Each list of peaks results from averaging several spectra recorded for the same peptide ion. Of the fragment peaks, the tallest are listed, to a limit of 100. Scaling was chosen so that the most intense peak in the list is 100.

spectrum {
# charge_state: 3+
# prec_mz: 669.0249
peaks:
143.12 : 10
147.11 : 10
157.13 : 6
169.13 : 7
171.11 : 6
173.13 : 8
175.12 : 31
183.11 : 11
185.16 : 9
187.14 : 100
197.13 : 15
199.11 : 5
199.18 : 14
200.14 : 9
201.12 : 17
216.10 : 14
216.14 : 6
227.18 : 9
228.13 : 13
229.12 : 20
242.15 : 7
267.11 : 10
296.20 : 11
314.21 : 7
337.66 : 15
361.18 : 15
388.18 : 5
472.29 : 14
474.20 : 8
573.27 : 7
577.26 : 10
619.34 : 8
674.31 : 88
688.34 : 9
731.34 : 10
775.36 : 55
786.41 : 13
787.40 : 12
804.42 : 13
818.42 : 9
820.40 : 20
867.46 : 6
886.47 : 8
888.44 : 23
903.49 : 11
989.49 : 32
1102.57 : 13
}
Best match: TLVGNGYVVITITPSEGER [0.98]
PTMs: none | Formula: C88H145N23O30 | Explained intensity: 65% | Cleavages seen: 10 of 18 | Protein: 33 kDa chaperonin (hslO, P0A6Y5) | Residues: 106-124
Marked peaks: 171.11 -> int TP-CO | 175.12 -> y1 | 187.14 -> a2 | 197.13 -> b2-H2O | 199.11 -> int TP | 296.20 -> b3-H2O | 314.21 -> b3 | 337.66 -> y6++ | 361.18 -> y3 | 388.18 -> y7++ | 577.26 -> y5 | 674.31 -> y6 | 688.34 -> b7-NH3 | 775.36 -> y7 | 786.41 -> b8-H2O | 787.40 -> b8-NH3 | 804.42 -> b8 | 886.47 -> b9-NH3 | 888.44 -> y8 | 903.49 -> b9 | 989.49 -> y9 | 1102.57 -> y10

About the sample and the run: The sample was obtained from Escherichia coli. Fragmentation mode: HCD.